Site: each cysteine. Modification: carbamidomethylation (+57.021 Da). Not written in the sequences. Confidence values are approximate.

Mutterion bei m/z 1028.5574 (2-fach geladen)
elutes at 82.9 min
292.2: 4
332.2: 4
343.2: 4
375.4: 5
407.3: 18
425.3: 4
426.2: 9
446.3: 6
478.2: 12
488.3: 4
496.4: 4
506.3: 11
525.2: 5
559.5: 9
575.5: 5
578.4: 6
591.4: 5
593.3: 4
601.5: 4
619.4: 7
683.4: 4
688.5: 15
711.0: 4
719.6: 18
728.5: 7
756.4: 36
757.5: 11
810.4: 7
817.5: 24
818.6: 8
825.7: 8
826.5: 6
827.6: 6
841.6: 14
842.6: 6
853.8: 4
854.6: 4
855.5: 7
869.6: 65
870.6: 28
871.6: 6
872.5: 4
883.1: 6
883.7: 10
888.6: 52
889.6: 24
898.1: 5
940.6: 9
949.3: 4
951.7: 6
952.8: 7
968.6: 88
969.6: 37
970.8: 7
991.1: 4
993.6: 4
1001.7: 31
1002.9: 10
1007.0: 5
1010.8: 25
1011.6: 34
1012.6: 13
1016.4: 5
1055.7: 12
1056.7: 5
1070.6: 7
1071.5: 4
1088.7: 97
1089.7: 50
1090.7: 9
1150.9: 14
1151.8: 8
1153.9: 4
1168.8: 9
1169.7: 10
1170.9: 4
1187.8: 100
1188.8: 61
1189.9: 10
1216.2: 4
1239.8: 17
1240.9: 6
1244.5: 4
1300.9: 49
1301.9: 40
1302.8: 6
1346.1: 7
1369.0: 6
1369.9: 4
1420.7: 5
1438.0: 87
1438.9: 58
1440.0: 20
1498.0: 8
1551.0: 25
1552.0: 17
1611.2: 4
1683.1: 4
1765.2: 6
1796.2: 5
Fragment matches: y3 375.4, y4 446.3, y5 559.5, y6 688.5, y7 817.5, y8 888.6, y9 1001.7, y10 1088.7, y11 1187.8, y12 1300.9, y13 1438.0, y13 2+ 719.6, y14 1551.0, y15 2+ 825.7, y16 1765.2, b2 292.2, b3 407.3, b4 506.3, b5 619.4, b6 756.4, b7 869.6, b8 968.6, b9 1055.7, b10 1168.8, b11 1239.8, b13 1498.0, y10-H2O 1070.6, y11-H2O 1169.7, b4-H2O 488.3, b5-H2O 601.5, b8-NH3 951.7, b10-H2O 1150.9, a5 591.4, a6 728.5, a7 841.6, a8 940.6, b6 M+1 757.5, y7 M+1 818.6, y8 M+1 889.6, b8 M+1 969.6, y9 M+1 1002.9, b9 M+1 1056.7, y10-H2O M+1 1071.5, y10 M+1 1089.7, b10-H2O M+1 1151.8, y11-H2O M+1 1170.9, y11 M+1 1188.8, b11 M+1 1240.9, y12 M+1 1301.9, y13 M+1 1438.9, y14 M+1 1552.0
Leading candidate: YQDVIHLVSLAEELALSR [0.99]
Modified residues: none | Calculated monoisotopic mass: 2055.1001 Da | Precursor mass error: +0.1 ppm | Bond coverage: 14 of 17 | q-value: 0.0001 | From protein: Pentacotripeptide-repeat region of PRORP domain-containing protein (Tb10.389.0260, Q388S7) | Protein positions: 788-805 | Species: Trypanosoma brucei | Neutral mass: 2055.100 Da

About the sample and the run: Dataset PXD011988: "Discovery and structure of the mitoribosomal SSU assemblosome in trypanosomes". The sample derives from Trypanosoma brucei brucei TREU927. Reduction (TCEP), alkylation (iodoacetamide), Lys-C and trypsin digestion, Sep-Pak tC18 cleanup; LC-MS/MS on LTQ Orbitrap Elite, 120,000 resolution MS1, ion trap fragmentation. Protease for the digest: trypsin. Analysis was carried out on LTQ Orbitrap Elite. MS2 resolution: low (0.5 m/z tolerance).